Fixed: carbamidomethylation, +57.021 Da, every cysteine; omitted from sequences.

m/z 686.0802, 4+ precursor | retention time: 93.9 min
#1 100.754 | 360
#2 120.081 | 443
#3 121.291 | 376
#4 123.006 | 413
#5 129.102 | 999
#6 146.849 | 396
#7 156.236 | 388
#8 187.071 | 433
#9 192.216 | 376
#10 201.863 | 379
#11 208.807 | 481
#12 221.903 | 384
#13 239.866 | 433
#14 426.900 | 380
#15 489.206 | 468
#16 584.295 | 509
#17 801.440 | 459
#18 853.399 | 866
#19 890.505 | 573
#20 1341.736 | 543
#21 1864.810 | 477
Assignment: unassigned

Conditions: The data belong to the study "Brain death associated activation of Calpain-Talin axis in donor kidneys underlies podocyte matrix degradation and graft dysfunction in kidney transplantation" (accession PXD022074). Sampled organism(s): Homo sapiens. Conditions of this sample: run type: fraction series; material: kidney cortex biopsy, pooled; fraction: gel slice 23. The proteins underwent trypsin digestion. The instrument used was Q Exactive HF.